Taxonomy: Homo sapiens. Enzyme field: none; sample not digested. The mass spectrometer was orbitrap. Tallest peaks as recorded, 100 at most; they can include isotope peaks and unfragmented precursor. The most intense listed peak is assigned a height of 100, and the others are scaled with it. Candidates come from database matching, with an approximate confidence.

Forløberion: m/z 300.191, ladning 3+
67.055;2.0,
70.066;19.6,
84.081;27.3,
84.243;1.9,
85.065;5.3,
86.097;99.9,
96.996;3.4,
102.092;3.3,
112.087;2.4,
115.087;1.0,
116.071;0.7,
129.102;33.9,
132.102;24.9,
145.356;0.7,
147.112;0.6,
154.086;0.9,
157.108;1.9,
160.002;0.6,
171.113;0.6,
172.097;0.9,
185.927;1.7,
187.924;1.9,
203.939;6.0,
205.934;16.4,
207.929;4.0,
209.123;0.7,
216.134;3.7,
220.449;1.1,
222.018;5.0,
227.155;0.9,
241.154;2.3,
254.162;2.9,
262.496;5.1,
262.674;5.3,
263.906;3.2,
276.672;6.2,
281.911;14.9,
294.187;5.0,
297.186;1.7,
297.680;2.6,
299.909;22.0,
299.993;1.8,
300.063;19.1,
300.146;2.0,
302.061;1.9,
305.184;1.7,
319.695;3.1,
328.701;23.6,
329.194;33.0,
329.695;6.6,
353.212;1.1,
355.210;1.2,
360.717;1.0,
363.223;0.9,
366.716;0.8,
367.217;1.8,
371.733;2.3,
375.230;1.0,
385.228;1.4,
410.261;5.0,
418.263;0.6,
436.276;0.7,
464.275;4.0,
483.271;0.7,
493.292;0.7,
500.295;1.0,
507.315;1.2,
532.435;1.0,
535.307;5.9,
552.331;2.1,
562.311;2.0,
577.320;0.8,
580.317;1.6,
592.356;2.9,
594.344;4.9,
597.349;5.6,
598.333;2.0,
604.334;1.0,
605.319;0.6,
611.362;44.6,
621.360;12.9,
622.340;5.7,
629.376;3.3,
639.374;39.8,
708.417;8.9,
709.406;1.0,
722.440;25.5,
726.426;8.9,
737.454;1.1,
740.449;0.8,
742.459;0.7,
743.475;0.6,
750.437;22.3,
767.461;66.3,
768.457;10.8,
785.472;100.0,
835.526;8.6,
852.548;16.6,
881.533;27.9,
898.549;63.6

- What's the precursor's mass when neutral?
  It comes to 897.551 Da, via (m/z − 1.00728) × 3.

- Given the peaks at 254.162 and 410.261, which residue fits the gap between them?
  A difference of 156.099 is observed; it matches arginine (R), residue mass 156.101.

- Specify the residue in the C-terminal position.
  It is leucine or isoleucine (L/I).

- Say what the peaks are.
  * 70.066 = Imm-P
* 84.081 = Imm-K-NH3
* 86.097 = Imm-L/I
* 112.087 = Imm-R-NH3
* 132.102 = y1
* 241.154 = b4 2+
* 254.162 = b2
* 276.672 = b5 2+
* 294.187 = prec-H2O 3+
* 363.223 = y7-NH3 2+
* 371.733 = y7 2+
* 375.230 = b7-H2O 2+
* 410.261 = b3
* 418.263 = y4
* 464.275 = b4-NH3
* 483.271 = internal-PRAAS
* 535.307 = b5-NH3
* 552.331 = b5
* 611.362 = internal-PRAASK
* 621.360 = b6-H2O
* 622.340 = b6-NH3
* 639.374 = b6
* 742.459 = y7
* 750.437 = b7-NH3
* 767.461 = b7

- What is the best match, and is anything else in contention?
  1) RPRAASKL: 99%